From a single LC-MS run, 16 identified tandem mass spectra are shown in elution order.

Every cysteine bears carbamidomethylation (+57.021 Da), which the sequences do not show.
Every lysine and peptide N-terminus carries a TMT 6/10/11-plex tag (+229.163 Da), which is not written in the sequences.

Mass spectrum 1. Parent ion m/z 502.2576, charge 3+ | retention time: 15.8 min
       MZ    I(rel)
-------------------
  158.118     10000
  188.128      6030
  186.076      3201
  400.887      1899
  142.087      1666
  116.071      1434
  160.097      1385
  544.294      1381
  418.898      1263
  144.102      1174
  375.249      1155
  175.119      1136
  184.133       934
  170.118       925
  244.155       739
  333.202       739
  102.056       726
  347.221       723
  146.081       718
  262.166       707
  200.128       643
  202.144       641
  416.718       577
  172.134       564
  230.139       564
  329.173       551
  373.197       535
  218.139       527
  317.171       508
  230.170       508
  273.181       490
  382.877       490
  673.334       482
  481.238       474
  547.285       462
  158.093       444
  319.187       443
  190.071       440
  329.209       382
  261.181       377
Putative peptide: AGADEERAETAR
Chance of being right: 0.90
Other candidates: none close
PTMs: only the fixed ones
Molecular formula: C57[13C]4H102N19[15N]O24
Monoisotopic mass: 1503.7480 Da
Share of listed intensity explained: 13%
Precursor neutral mass: 1503.751 Da
Explained peaks:
mz,ion
544.294,b(4)
175.119,y(1)
102.056,imm. E
416.718,y(7)++
230.170,tag ion
673.334,b(5)
481.238,y(8)++
547.285,y(5)
158.093,y(1)-NH3

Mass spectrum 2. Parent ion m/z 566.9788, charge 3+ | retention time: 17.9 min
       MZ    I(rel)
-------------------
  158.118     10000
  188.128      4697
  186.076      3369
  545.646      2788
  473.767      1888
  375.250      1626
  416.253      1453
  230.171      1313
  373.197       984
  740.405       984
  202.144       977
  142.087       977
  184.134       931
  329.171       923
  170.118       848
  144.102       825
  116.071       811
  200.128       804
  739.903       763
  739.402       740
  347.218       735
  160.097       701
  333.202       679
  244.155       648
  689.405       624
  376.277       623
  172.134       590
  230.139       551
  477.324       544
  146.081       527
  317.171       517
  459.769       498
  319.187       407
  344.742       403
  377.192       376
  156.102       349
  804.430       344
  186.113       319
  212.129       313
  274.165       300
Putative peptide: KEDDM(+15.99)ETK
Chance of being right: 0.90
Other candidates: none close
PTMs: oxidation on M5
Molecular formula: C63[13C]12H126N13[15N]3O25S
Monoisotopic mass: 1697.9114 Da
Share of listed intensity explained: 20%
Precursor neutral mass: 1697.915 Da
Explained peaks:
mz,ion
545.646,precursor-CH4SO+++
473.767,b(4)++
416.253,b(3)++
230.171,tag ion
689.405,y(4)-CH4SO
376.277,y(1)
477.324,y(2)
804.430,y(5)-CH4SO

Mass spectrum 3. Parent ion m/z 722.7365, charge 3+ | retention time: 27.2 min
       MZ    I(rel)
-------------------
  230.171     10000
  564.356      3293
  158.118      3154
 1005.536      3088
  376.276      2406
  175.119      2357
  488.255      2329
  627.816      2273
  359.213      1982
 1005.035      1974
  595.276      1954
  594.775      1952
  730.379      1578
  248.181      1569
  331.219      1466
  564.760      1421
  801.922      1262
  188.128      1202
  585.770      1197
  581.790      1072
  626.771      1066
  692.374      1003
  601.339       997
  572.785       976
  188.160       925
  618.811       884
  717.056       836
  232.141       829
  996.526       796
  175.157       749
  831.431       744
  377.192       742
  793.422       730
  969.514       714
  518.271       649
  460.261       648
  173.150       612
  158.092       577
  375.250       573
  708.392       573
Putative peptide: EELETANKNDSTK
Chance of being right: 0.99
Other candidates: none close
PTMs: only the fixed ones
Molecular formula: C83[13C]12H159N20[15N]3O33
Monoisotopic mass: 2165.1784 Da
Share of listed intensity explained: 45%
Precursor neutral mass: 2165.188 Da
Explained peaks:
mz,ion
230.171,tag ion
564.356,y(3)
376.276,y(1)
488.255,b(2)
359.213,b(1)
730.379,b(4)
331.219,a(1)
801.922,b(10)++
601.339,b(3)
717.056,precursor-NH3+++
831.431,b(5)
793.422,y(5)
460.261,a(2)

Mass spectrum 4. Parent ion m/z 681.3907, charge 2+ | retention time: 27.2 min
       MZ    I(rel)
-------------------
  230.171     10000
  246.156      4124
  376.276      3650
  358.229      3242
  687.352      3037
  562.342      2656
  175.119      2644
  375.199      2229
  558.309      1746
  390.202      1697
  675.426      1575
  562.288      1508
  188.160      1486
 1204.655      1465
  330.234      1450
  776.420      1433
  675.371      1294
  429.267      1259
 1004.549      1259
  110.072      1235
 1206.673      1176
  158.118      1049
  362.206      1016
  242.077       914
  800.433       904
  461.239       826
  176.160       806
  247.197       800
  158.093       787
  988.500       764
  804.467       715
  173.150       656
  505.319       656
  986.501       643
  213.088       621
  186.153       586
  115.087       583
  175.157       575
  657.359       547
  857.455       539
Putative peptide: QAEEIGEK
Chance of being right: 0.99
Other candidates: none close
PTMs: only the fixed ones
Molecular formula: C53[13C]8H102N12[15N]2O20
Monoisotopic mass: 1360.7604 Da
Share of listed intensity explained: 52%
Precursor neutral mass: 1360.767 Da
Explained peaks:
mz,ion
230.171,tag ion
376.276,y(1)
358.229,b(1)
687.352,b(4)
562.342,y(3)
558.309,b(3)
675.426,y(4)
330.234,a(1)
429.267,b(2)
1004.549,y(7)
800.433,b(5)
804.467,y(5)
505.319,y(2)
986.501,b(7)
857.455,b(6)
Likely co-fragmented peptide: CATITPDEAR [z=2] - y(1) 175.119, y(2) 246.156, y(3) 375.199, b(2) 461.239, b(3) 562.288, b(4) 675.371, b(5) 776.420, b(7) 988.500

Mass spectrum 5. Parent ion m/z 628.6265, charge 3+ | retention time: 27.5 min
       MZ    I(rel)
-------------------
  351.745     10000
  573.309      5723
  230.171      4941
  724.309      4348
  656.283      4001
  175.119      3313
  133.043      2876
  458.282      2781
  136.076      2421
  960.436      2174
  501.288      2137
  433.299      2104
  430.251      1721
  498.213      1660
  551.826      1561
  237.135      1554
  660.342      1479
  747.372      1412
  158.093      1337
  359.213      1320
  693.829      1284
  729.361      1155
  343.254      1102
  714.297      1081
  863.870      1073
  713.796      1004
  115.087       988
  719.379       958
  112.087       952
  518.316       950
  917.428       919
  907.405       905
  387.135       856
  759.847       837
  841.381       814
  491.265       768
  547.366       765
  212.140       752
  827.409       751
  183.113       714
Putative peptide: LDDSSCPRPECYR
Chance of being right: 0.99
Other candidates: none close
PTMs: only the fixed ones
Molecular formula: C74[13C]4H123N22[15N]O27S2
Monoisotopic mass: 1882.8505 Da
Share of listed intensity explained: 62%
Precursor neutral mass: 1882.858 Da
Explained peaks:
mz,ion
573.309,b(3)
230.171,tag ion
724.309,y(5)
656.283,y(10)++
175.119,y(1)
133.043,imm. C(cam)
458.282,b(2)
136.076,imm. Y
960.436,y(7)-NH3
498.213,y(3)
660.342,b(4)
747.372,b(5)
158.093,y(1)-NH3
693.829,b(10)++
729.361,b(5)-H2O
343.254,b(1)
714.297,y(11)++ iso1
713.796,y(11)++
719.379,a(5)
112.087,imm. R-NH3
907.405,b(6)
387.135,internal-PEC

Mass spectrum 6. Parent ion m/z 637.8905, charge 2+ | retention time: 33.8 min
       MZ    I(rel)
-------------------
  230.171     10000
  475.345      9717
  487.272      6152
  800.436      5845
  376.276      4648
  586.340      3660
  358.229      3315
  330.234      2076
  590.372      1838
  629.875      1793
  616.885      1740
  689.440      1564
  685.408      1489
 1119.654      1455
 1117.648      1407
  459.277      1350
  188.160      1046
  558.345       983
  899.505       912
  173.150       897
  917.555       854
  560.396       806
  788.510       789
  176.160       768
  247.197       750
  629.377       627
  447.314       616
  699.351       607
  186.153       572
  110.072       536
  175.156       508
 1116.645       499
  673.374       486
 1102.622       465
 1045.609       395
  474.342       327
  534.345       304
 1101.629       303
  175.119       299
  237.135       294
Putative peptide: QEVVDVK
Chance of being right: 0.99
Other candidates: none close
PTMs: only the fixed ones
Molecular formula: C51[13C]8H101N11[15N]2O17
Monoisotopic mass: 1273.7647 Da
Share of listed intensity explained: 77%
Precursor neutral mass: 1273.766 Da
Explained peaks:
mz,ion
230.171,tag ion
475.345,y(2)
487.272,b(2)
800.436,b(5)
376.276,y(1)
586.340,b(3)
358.229,b(1)
330.234,a(1)
590.372,y(3)
689.440,y(4)
685.408,b(4)
459.277,y(6)++
558.345,a(3)
899.505,b(6)
917.555,y(6)
788.510,y(5)
629.377,precursor-NH3++

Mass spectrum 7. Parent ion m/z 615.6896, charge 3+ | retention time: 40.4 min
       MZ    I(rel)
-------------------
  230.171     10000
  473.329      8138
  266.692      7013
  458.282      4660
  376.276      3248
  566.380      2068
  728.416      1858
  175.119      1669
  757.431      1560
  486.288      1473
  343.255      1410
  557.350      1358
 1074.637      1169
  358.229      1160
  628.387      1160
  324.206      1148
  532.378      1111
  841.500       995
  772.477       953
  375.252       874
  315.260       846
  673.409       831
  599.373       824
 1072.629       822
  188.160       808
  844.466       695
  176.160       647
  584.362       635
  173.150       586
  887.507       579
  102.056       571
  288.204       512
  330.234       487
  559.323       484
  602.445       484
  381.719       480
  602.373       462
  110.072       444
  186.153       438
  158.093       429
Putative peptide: QQLELLEDDKR
Chance of being right: 0.99
Other candidates: none close
PTMs: only the fixed ones
Molecular formula: C74[13C]8H139N19[15N]2O26
Monoisotopic mass: 1844.0409 Da
Share of listed intensity explained: 46%
Precursor neutral mass: 1844.047 Da
Explained peaks:
mz,ion
230.171,tag ion
266.692,y(2)++
728.416,b(4)
175.119,y(1)
486.288,b(2)
358.229,b(1)
324.206,y(3)++
532.378,y(2)
841.500,b(5)
599.373,b(3)
102.056,imm. E
330.234,a(1)
559.323,y(7)++
381.719,y(4)++
158.093,y(1)-NH3

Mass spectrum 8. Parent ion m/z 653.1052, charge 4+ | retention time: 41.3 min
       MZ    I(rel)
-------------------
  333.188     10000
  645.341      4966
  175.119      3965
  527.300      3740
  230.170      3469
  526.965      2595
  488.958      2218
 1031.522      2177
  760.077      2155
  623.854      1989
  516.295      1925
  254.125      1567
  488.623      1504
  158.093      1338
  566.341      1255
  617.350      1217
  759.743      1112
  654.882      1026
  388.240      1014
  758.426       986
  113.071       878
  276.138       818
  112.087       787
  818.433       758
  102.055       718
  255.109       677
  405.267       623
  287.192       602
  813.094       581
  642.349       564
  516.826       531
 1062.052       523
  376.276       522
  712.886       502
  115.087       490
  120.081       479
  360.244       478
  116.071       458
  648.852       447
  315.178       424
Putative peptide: GTQEITGDDRFELIKDGTR
Chance of being right: 0.99
Other candidates: none close
PTMs: only the fixed ones
Molecular formula: C106[13C]8H187N29[15N]2O38
Monoisotopic mass: 2608.3862 Da
Share of listed intensity explained: 78%
Precursor neutral mass: 2608.392 Da
Explained peaks:
mz,ion
333.188,y(3)
645.341,b(4)
175.119,y(1)
527.300,y(11)+++ iso1
230.170,tag ion
526.965,y(11)+++
488.958,y(10)+++ iso1
1031.522,b(8)
760.077,b(16)+++ iso1
516.295,b(3)
488.623,y(10)+++
158.093,y(1)-NH3
617.350,a(4)
759.743,b(16)+++
388.240,b(2)
758.426,b(5)
112.087,imm. R-NH3
102.055,imm. E
287.192,b(1)
120.081,imm. F
360.244,a(2)
648.852,precursor-NH3++++
315.178,y(3)-H2O

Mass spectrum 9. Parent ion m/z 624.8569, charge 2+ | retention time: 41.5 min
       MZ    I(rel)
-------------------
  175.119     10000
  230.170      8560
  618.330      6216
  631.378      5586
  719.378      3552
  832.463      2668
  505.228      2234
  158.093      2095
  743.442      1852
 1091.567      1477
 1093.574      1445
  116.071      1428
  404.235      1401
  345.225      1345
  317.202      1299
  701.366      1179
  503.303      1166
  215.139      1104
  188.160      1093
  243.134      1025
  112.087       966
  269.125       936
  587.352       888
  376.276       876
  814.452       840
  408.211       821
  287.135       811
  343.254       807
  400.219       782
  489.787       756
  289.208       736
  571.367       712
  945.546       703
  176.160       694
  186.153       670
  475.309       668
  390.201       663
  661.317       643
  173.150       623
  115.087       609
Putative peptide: SSVDTLLER
Chance of being right: 0.99
Other candidates: none close
PTMs: only the fixed ones
Molecular formula: C50[13C]4H94N13[15N]O19
Monoisotopic mass: 1247.6924 Da
Share of listed intensity explained: 71%
Precursor neutral mass: 1247.699 Da
Explained peaks:
mz,ion
175.119,y(1)
230.170,tag ion
618.330,b(4)
631.378,y(5)
719.378,b(5)
832.463,b(6)
158.093,y(1)-NH3
404.235,b(2)
317.202,b(1)
701.366,b(5)-H2O
503.303,b(3)
215.139,internal-TL
243.134,internal-LE
112.087,imm. R-NH3
814.452,b(6)-H2O
287.135,y(2)-NH3
400.219,y(3)-NH3
289.208,a(1)
945.546,b(7)
475.309,a(3)

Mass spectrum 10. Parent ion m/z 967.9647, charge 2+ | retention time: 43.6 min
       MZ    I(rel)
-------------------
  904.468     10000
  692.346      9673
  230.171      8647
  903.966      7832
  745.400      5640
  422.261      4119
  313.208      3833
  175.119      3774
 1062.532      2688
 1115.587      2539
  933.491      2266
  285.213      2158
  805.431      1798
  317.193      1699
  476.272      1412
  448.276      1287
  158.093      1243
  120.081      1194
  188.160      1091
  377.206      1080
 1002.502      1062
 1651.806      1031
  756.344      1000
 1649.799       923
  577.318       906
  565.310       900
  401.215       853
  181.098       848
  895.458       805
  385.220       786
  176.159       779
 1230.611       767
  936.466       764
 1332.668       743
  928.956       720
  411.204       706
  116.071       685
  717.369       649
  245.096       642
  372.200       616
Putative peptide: M(+15.99)YTDIQEPM(+15.99)FTAAR
Chance of being right: 0.90
Other candidates: none close
PTMs: oxidation on M1 and oxidation on M9
Molecular formula: C81[13C]4H132N19[15N]O27S2
Monoisotopic mass: 1933.9117 Da
Share of listed intensity explained: 55%
Precursor neutral mass: 1933.915 Da
Explained peaks:
mz,ion
692.346,b(4)-CH4SO
230.171,tag ion
745.400,y(7)-CH4SO
175.119,y(1)
1062.532,b(7)-CH4SO
1115.587,y(10)-CH4SO
933.491,b(6)-CH4SO
805.431,b(5)-CH4SO
317.193,y(3)
476.272,b(2)-CH4SO
158.093,y(1)-NH3
120.081,imm. F
377.206,b(1)
1002.502,y(9)-CH4SO
756.344,b(4)
577.318,b(3)-CH4SO
565.310,y(5)
401.215,y(4)-NH3
1230.611,y(11)-CH4SO

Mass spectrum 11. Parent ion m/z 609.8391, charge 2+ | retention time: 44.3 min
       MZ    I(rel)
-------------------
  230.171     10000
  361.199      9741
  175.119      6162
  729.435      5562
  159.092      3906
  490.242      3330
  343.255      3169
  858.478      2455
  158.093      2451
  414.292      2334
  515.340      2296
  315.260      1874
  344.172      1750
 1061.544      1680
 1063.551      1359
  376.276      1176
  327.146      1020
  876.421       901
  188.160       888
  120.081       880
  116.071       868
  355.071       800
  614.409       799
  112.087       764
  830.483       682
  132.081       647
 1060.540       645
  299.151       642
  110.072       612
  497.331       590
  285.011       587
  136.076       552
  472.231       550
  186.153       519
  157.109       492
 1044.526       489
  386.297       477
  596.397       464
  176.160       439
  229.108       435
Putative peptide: LATVDEWR
Chance of being right: 0.99
Other candidates: none close
PTMs: only the fixed ones
Molecular formula: C52[13C]4H88N13[15N]O16
Monoisotopic mass: 1217.6607 Da
Share of listed intensity explained: 81%
Precursor neutral mass: 1217.664 Da
Explained peaks:
mz,ion
230.171,tag ion
361.199,y(2)
175.119,y(1)
729.435,b(5)
159.092,imm. W
490.242,y(3)
343.255,b(1)
858.478,b(6)
158.093,y(1)-NH3
414.292,b(2)
515.340,b(3)
315.260,a(1)
344.172,y(2)-NH3
876.421,y(7)
614.409,b(4)
112.087,imm. R-NH3
830.483,a(6)
497.331,b(3)-H2O
472.231,y(3)-H2O
157.109,y(1)-H2O
386.297,a(2)
596.397,b(4)-H2O

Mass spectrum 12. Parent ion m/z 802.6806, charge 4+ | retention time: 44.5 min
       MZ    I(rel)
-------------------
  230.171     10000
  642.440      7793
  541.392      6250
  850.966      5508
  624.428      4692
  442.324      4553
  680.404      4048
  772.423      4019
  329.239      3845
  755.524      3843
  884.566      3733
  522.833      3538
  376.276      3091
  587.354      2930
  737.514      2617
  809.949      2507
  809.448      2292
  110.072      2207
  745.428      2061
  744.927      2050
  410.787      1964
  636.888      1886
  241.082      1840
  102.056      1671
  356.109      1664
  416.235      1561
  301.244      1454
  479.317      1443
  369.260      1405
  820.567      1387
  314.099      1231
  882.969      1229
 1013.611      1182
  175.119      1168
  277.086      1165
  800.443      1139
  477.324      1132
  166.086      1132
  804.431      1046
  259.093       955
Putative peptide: VLVTIEEDDTVM(+15.99)EESVESHSKK
Chance of being right: 0.99
Other candidates: none close
PTMs: oxidation on M12
Molecular formula: C129[13C]12H234N29[15N]3O49S
Monoisotopic mass: 3206.6837 Da
Share of listed intensity explained: 87%
Precursor neutral mass: 3206.693 Da
Explained peaks:
mz,ion
230.171,tag ion
642.440,b(4)
541.392,b(3)
850.966,y(11)-CH4SO++
624.428,b(4)-H2O
442.324,b(2)
680.404,y(8)++
329.239,b(1)
755.524,b(5)
884.566,b(6)
522.833,y(5)++
376.276,y(1)
587.354,y(6)++
737.514,b(5)-H2O
809.949,y(10)++ iso1
809.448,y(10)++
110.072,imm. H
745.428,y(9)++ iso1
744.927,y(9)++
410.787,y(3)++
636.888,y(7)++
241.082,internal-EE-H2O
102.056,imm. E
301.244,a(1)
479.317,y(4)++
820.567,y(3)
882.969,y(11)++
1013.611,b(7)
277.086,internal-M(+15.99)E
800.443,y(10)-H2O++
259.093,internal-EE

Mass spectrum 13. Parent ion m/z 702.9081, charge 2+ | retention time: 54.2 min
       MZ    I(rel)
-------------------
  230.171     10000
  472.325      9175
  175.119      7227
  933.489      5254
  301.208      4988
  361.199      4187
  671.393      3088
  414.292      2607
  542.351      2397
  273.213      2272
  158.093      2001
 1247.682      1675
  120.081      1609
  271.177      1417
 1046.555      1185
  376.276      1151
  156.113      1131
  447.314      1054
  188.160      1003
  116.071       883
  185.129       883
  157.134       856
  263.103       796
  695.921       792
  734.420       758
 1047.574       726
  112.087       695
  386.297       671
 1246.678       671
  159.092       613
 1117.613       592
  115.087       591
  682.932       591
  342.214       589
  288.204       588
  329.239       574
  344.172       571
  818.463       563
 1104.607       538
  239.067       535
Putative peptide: ALQEFDLALR
Chance of being right: 0.99
Other candidates: none close
PTMs: only the fixed ones
Molecular formula: C61[13C]4H106N15[15N]O18
Monoisotopic mass: 1403.7976 Da
Share of listed intensity explained: 77%
Precursor neutral mass: 1403.802 Da
Explained peaks:
mz,ion
230.171,tag ion
472.325,y(4)
175.119,y(1)
933.489,b(6)
301.208,b(1)
671.393,b(4)
414.292,b(2)
542.351,b(3)
273.213,a(1)
158.093,y(1)-NH3
120.081,imm. F
271.177,y(2)-NH3
185.129,internal-LA
157.134,internal-LA-CO
263.103,internal-FD
734.420,y(6)
112.087,imm. R-NH3
386.297,a(2)
1117.613,b(8)
342.214,y(3)-NH3
288.204,y(2)
818.463,b(5)
1104.607,y(9)

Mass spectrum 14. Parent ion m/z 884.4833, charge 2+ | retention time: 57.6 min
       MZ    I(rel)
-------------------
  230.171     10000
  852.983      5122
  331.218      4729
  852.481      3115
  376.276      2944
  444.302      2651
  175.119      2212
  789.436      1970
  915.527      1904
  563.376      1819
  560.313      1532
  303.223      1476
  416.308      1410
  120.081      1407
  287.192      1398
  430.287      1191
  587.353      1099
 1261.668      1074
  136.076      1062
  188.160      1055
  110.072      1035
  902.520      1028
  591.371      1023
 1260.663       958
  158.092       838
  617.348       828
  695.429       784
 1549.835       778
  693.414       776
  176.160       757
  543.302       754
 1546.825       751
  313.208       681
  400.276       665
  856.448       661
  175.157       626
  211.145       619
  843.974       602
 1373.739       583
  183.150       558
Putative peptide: TIFM(+15.99)DLIEVQSAR
Chance of being right: 0.99
Other candidates: none close
PTMs: oxidation on M4
Molecular formula: C75[13C]4H131N18[15N]O24S
Monoisotopic mass: 1766.9440 Da
Share of listed intensity explained: 70%
Precursor neutral mass: 1766.952 Da
Explained peaks:
mz,ion
230.171,tag ion
852.983,precursor-CH4SO++ iso1
331.218,b(1)
852.481,precursor-CH4SO++
444.302,b(2)
175.119,y(1)
789.436,b(5)-CH4SO
915.527,y(8)
563.376,a(3)
560.313,y(5)
303.223,a(1)
416.308,a(2)
120.081,imm. F
1261.668,y(11)-CH4SO iso1
902.520,b(6)-CH4SO
591.371,b(3)
1260.663,y(11)-CH4SO
158.092,y(1)-NH3
1373.739,y(12)-CH4SO

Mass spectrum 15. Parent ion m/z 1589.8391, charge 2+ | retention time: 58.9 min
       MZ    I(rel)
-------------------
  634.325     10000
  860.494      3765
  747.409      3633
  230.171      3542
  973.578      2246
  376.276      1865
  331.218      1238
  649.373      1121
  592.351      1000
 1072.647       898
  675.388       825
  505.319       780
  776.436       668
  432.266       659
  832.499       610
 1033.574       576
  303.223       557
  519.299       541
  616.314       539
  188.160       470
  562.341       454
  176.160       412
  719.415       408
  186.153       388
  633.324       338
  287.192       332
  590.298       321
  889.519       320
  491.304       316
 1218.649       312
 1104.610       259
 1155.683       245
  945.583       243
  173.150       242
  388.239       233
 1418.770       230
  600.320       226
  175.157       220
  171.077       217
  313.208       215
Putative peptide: TTSDLLLVM(+15.99)SNLYSLNAGSLTM(+15.99)SEK
Chance of being right: 0.90
Other candidates: none close
PTMs: oxidation on M9 and oxidation on M22
Molecular formula: C131[13C]8H234N30[15N]2O47S2
Monoisotopic mass: 3177.6555 Da
Share of listed intensity explained: 87%
Precursor neutral mass: 3177.664 Da
Explained peaks:
mz,ion
634.325,b(4)
860.494,b(6)
747.409,b(5)
230.171,tag ion
973.578,b(7)
376.276,y(1)
331.218,b(1)
592.351,y(3)
1072.647,b(8)
675.388,y(4)-CH4SO
505.319,y(2)
776.436,y(5)-CH4SO
432.266,b(2)
832.499,a(6)
1033.574,y(8)-CH4SO
303.223,a(1)
519.299,b(3)
616.314,b(4)-H2O
719.415,a(5)
889.519,y(6)-CH4SO
491.304,a(3)
1218.649,y(10)-CH4SO
1104.610,y(9)-CH4SO
1155.683,b(9)-CH4SO
945.583,a(7)
1418.770,y(12)-CH4SO

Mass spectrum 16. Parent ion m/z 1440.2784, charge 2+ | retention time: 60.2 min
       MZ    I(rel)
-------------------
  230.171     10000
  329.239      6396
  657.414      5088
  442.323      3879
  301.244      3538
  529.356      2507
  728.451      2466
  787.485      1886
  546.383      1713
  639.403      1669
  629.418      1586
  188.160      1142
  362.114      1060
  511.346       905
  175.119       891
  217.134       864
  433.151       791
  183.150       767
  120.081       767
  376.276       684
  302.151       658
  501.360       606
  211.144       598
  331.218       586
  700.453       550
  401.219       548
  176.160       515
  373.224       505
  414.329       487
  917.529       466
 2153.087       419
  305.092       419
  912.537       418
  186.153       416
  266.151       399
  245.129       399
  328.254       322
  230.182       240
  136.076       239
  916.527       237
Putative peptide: VLSQAPSPLYSVEFSEEPFGVIVR
Chance of being right: 0.90
Other candidates: none close
PTMs: only the fixed ones
Molecular formula: C131[13C]4H208N29[15N]O39
Monoisotopic mass: 2878.5320 Da
Share of listed intensity explained: 83%
Precursor neutral mass: 2878.542 Da
Explained peaks:
mz,ion
230.171,tag ion
329.239,b(1)
657.414,b(4)
442.323,b(2)
301.244,a(1)
529.356,b(3)
728.451,b(5)
787.485,y(7)
639.403,b(4)-H2O
629.418,a(4)
511.346,b(3)-H2O
175.119,y(1)
217.134,internal-PF-CO
183.150,internal-PL-CO
120.081,imm. F
302.151,internal-PFG
501.360,a(3)
211.144,internal-PL
700.453,a(5)
401.219,internal-PFGV
414.329,a(2)
912.537,b(7)
245.129,internal-PF
136.076,imm. Y
916.527,y(8)

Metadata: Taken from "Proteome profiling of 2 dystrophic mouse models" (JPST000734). Sample source (organism): Mus musculus. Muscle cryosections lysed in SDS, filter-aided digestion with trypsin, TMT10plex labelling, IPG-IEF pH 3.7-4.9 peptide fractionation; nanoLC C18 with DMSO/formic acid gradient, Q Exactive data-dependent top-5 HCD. Sample details: strain: C57BL/6 background; material: tibialis anterior muscle; health: mixed: healthy and Duchenne muscular dystrophy models; time: 16 weeks of age; multiplexed genotypes: wild type, mdx, mdx52 (3 mice each); fraction: IEF fraction 40. Proteins were cut into peptides with trypsin. Mass spectrometer: Q Exactive. Fragmentation method: HCD.